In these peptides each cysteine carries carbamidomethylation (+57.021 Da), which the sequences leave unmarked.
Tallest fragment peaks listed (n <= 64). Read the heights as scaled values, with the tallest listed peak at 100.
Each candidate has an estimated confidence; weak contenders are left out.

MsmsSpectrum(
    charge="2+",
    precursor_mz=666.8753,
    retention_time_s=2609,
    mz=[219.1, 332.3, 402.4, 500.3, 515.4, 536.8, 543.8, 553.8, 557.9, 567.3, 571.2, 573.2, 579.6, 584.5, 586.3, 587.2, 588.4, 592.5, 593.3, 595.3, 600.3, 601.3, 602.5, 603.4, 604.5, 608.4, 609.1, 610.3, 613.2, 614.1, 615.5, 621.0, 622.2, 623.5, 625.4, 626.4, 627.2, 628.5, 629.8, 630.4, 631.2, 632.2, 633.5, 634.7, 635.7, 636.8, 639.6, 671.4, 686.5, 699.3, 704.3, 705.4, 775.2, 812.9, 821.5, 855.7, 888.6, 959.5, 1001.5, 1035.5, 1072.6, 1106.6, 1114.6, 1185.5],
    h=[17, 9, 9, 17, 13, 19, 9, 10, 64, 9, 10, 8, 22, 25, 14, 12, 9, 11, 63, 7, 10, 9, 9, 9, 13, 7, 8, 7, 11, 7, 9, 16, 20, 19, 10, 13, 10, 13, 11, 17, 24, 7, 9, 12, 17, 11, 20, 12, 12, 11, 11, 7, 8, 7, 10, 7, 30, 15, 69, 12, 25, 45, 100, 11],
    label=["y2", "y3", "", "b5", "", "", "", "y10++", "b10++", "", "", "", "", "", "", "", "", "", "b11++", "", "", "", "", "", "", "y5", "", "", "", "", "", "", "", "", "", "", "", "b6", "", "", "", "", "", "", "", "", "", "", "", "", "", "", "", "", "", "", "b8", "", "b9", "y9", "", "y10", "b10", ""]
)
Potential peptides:
1) ILASDKPYILAE	99%
Elemental formula: C62H101N13O19 | Explained intensity: 42% | Taxon: Mus musculus | Specificity: one end was not made by the enzyme | Order not shown by the fragments: S4-D5

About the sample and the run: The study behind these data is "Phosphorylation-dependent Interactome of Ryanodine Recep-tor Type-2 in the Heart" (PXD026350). Organism: Mus musculus. Sample conditions: material: heart ventricle lysate; treatment: IgG isotype control antibody. Proteins were proteolysed with trypsin. Mass spectrometer: LTQ Orbitrap Discovery. Fragmentation method: CID. Fragment m/z values are accurate only to about 0.5.